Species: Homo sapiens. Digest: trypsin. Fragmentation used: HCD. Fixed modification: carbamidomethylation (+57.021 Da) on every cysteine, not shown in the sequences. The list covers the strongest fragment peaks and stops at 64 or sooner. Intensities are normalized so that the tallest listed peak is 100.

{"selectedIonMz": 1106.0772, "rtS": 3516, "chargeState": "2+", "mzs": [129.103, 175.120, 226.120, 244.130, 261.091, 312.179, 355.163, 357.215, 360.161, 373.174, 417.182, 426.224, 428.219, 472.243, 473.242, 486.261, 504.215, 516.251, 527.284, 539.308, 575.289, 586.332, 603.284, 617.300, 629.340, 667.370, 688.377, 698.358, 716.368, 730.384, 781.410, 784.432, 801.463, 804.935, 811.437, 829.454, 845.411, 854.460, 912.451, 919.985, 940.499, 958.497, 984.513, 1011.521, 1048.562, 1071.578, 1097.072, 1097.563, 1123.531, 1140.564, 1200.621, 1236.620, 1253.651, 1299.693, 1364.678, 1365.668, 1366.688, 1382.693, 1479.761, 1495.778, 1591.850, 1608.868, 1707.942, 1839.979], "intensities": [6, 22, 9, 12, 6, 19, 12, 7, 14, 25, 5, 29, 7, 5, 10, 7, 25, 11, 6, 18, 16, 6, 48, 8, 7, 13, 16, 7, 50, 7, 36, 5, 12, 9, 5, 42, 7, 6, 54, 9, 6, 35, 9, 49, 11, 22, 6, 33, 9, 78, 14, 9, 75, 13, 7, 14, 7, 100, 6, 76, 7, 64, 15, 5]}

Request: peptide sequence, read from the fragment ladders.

Precursor: m/z 1106.0772; charge: 2+; neutral mass: 2210.140 Da.

y series | from C-terminus | start H2O + H+ (19.018):
y1 175.120: +156.102 = R
y2 312.179: +137.059 = H
y3 426.224: +114.045 = N
y4 539.308: +113.084 = L/I
y5 667.370: +128.062 = Q
y6 781.410: +114.040 = N
y7 912.451: +131.041 = M
y8 1011.521: +99.070 = V
y9 1140.564: +129.043 = E
y10 1253.651: +113.087 = L/I
y11 1382.693: +129.042 = E
y12 1495.778: +113.085 = L/I
y13 1608.868: +113.090 = L/I
y14 1707.942: +99.074 = V
From the final y ion to the whole peptide (MH+): 503.21 = a gap that this step does not resolve

Reading from the N-terminal end, the b series starts at a proton (1.007):
b2 244.130: +243.123 = a gap that fits D + K, or R + S (order open)
b3 373.174: +129.044 = E
b4 504.215: +131.041 = M
b5 603.284: +99.069 = V
b6 716.368: +113.084 = L/I
b7 829.454: +113.086 = L/I
b8 958.497: +129.043 = E
b9 1071.578: +113.081 = L/I
b10 1200.621: +129.043 = E
b11 1299.693: +99.072 = V

Sequence with mass gaps: {243.123}EMVLLELEVMNQLNHR. Read L as L or I.

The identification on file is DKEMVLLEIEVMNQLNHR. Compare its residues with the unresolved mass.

- DK: calculated 243.122, observed 243.123
The whole peptide comes to 2210.119 Da, against 2210.140 measured.

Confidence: almost certain
Assignments:
- y1, 175.120
- y2, 312.179
- y3, 426.224
- y4, 539.308
- y5, 667.370
- y6, 781.410
- y7, 912.451
- y8, 1011.521
- y9, 1140.564
- y10, 1253.651
- y11, 1382.693
- y12, 1495.778
- y13, 1608.868
- y13 2+, 804.935
- y14, 1707.942
- y15 2+, 919.985
- y16 2+, 984.513
- y17 2+, 1048.562
- b2, 244.130
- b3, 373.174
- b4, 504.215
- b5, 603.284
- b6, 716.368
- b7, 829.454
- b8, 958.497
- b9, 1071.578
- b10, 1200.621
- b11, 1299.693
- y9-NH3, 1123.531
- y10-NH3, 1236.620
- y11-H2O, 1364.678
- y11-NH3, 1365.668
- b2-H2O, 226.120
- b3-H2O, 355.163
- b6-H2O, 698.358
- b7-H2O, 811.437
- b9-H2O 2+, 527.284
- a5, 575.289
- a6, 688.377
- a7, 801.463
- precursor-H2O 2+, 1097.072
- precursor-NH3 2+, 1097.563
- internal-EM, 261.091
- internal-EMV, 360.161
- internal-EMVL, 473.242